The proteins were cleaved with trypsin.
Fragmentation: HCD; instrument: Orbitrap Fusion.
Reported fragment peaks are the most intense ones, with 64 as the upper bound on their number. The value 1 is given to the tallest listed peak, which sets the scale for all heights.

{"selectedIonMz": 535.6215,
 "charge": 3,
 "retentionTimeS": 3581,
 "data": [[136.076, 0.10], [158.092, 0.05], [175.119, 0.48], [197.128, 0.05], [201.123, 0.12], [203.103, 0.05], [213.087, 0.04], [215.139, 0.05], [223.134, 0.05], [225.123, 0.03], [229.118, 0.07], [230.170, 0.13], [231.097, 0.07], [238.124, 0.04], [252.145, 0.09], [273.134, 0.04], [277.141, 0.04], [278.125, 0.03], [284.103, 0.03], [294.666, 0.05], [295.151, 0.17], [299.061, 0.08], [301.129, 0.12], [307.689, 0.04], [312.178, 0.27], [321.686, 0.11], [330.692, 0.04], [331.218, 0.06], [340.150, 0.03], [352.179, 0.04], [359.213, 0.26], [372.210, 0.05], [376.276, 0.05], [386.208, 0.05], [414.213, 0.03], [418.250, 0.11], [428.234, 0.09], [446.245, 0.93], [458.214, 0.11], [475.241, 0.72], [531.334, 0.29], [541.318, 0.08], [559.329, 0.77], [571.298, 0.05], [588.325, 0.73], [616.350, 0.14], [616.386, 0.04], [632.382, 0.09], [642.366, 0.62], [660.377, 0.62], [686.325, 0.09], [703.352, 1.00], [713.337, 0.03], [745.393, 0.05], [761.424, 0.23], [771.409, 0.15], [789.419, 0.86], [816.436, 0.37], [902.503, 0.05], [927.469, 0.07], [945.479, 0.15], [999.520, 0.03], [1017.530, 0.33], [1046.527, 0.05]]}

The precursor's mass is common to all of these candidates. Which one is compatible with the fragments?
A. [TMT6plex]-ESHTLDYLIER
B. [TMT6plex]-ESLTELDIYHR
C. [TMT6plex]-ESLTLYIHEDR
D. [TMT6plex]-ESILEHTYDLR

B, [TMT6plex]-ESLTELDIYHR.

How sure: very high, 99%
Assigned peaks: 175.12 (y1), 312.18 (y2), 475.24 (y3), 238.12 (y3^2), 588.33 (y4), 294.67 (y4^2), 703.35 (y5), 352.18 (y5^2), 816.44 (y6), 945.48 (y7), 1046.53 (y8), 359.21 (b1), 446.25 (b2), 559.33 (b3), 660.38 (b4), 789.42 (b5), 902.50 (b6), 1017.53 (b7), 158.09 (y1-NH3), 295.15 (y2-NH3), 458.21 (y3-NH3), 571.30 (y4-NH3), 686.33 (y5-NH3), 927.47 (y7-H2O), 428.23 (b2-H2O), 541.32 (b3-H2O), 642.37 (b4-H2O), 771.41 (b5-H2O), 999.52 (b7-H2O), 331.22 (a1), 418.25 (a2), 531.33 (a3), 632.38 (a4), 761.42 (a5), 197.13 (int LT-H2O), 201.12 (int SL), 203.10 (int TE-CO), 213.09 (int TE-H2O), 215.14 (int LT), 229.12 (int LD), 231.10 (int TE), 273.13 (int YH-CO), 301.13 (int YH), 414.21 (int IYH), 136.08 (Imm-Y), 230.17 (tag ion)